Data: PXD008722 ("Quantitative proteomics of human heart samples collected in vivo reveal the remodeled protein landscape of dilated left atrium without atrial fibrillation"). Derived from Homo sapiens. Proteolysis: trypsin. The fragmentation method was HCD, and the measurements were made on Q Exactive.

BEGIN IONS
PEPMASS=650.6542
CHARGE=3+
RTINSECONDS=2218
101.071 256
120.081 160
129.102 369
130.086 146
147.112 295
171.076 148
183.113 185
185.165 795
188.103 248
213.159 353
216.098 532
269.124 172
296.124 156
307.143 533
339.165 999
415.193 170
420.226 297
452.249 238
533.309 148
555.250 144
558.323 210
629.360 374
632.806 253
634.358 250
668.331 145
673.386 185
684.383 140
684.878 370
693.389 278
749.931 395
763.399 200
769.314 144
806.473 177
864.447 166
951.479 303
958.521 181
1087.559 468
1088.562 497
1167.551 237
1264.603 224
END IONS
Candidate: NTAGAISAPSESTETIIC(cam)K, probability 99%
Modified residues: carbamidomethylation on C18
Chemical formula: C80H136N22O32S
Error: -0.2 ppm
From protein: Titin (TTN, Q8WZ42)
Order taken from the database: N1-T2, A3-A5, I6-S7, S10-E11
Ion assignments: 129.102 (y1-H2O), 130.086 (y1-NH3), 147.112 (y1), 188.103 (a2), 216.098 (b2), 269.124 (b3-H2O), 307.143 (y2), 415.193 (b5), 420.226 (y3), 533.309 (y4), 632.806 (y11++), 634.358 (y5), 668.331 (y12++), 763.399 (y6), 864.447 (y7), 951.479 (y8), 1167.551 (y10), 1264.603 (y11)